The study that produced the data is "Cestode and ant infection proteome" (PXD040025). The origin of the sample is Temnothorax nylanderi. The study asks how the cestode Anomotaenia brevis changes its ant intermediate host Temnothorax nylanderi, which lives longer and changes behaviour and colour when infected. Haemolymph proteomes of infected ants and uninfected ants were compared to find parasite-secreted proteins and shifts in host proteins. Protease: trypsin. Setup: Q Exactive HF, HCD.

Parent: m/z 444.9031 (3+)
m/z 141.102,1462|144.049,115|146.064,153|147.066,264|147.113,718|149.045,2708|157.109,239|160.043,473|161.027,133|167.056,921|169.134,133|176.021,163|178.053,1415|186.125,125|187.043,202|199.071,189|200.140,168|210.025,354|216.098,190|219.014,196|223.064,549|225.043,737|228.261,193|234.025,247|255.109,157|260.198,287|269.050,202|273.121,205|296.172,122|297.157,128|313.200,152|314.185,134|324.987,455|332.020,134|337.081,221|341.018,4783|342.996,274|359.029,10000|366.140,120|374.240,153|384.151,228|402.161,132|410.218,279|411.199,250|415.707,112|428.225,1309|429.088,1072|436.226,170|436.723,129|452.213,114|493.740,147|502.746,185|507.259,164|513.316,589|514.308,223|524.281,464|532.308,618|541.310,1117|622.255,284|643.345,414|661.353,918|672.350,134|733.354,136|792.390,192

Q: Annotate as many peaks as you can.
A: 147.113 y1, 260.198 y2, 374.240 y3, 532.308 y5, 661.353 y6, 792.390 y7, 186.125 b1, 314.185 b2, 428.225 b3, 541.310 b4, 672.350 b5, 643.345 y6-H2O, 296.172 b2-H2O, 297.157 b2-NH3, 410.218 b3-H2O, 411.199 b3-NH3, 524.281 b4-NH3, 513.316 a4

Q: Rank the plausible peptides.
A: [Carbamidomethyl]-KQNLMEGTNIK
Confidence: 0.85
Close rivals: something else (confidence 0.15)

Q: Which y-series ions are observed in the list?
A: y1, y2, y3, y5, y6 and y7.

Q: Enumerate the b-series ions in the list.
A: b1, b2, b3, b4 and b5.